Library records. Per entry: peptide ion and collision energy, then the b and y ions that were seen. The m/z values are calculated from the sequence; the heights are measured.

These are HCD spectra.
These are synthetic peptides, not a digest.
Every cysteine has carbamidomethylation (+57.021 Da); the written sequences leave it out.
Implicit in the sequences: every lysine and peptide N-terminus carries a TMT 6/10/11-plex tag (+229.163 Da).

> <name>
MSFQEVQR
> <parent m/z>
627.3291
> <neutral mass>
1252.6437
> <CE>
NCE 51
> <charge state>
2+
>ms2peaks
175.119[94%] = y1
303.178[12%] = y2
361.211[56%] = b1
402.246[13%] = y3
448.243[100%] = b2
531.289[3%] = y4
595.311[48%] = b3
659.347[2%] = y5
723.370[31%] = b4
806.416[2%] = y6
852.412[8%] = b5
893.448[2%] = y7

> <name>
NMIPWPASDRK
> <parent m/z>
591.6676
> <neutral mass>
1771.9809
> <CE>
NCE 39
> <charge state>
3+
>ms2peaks
159.089[8%] = Imm-W
266.692[38%] = y2++
324.206[2%] = y3++
344.213[43%] = b1
367.722[2%] = y4++
376.276[28%] = y1
451.766[24%] = y6++
475.254[82%] = b2
532.377[9%] = y2
544.806[6%] = y7++
588.338[100%] = b3
593.333[60%] = y8++
647.404[2%] = y3
649.875[8%] = y9++
685.390[7%] = b4
699.364[4%] = b10++
734.436[4%] = y4
805.473[3%] = y5
871.470[14%] = b5
902.526[21%] = y6
1088.605[4%] = y7
1185.658[25%] = y8

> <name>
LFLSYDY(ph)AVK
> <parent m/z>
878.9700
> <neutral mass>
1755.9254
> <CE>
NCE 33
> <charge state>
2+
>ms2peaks
343.254[87%] = b1
376.276[100%] = y1
475.344[21%] = y2
490.323[65%] = b2
546.381[14%] = y3
603.407[49%] = b3
690.439[24%] = b4
789.411[30%] = y4
853.502[7%] = b5
904.438[13%] = y5
968.529[23%] = b6
1067.501[11%] = y6
1154.533[19%] = y7
1211.559[4%] = b7
1267.617[9%] = y8
1282.596[7%] = b8
1381.664[8%] = b9
1414.686[12%] = y9

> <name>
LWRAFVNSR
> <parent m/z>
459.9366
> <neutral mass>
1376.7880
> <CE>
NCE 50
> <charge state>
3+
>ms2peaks
159.092[100%] = Imm-W
175.119[39%] = y1
262.151[10%] = y2
343.221[9%] = b3++
343.254[49%] = b1
376.194[11%] = y3
378.740[4%] = b4++
452.274[3%] = b5++
475.262[14%] = y4
529.334[15%] = b2
622.331[8%] = y5
693.368[11%] = y6

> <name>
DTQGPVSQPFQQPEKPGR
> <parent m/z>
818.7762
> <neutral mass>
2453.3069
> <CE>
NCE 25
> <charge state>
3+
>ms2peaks
329.193[38%] = y3
343.729[75%] = y4++
345.197[25%] = b1
456.777[50%] = y6++
520.806[12%] = y7++
574.303[38%] = b3
584.835[12%] = y8++
631.325[38%] = b4
706.896[100%] = y10++
814.441[25%] = y12++
827.446[38%] = b6
912.546[88%] = y6
914.478[25%] = b7
941.013[38%] = y15++
1005.042[12%] = y16++
1040.605[25%] = y7
1042.537[100%] = b8
1055.566[25%] = y17++
1063.568[50%] = b15++
1168.664[12%] = y8
1412.785[38%] = y10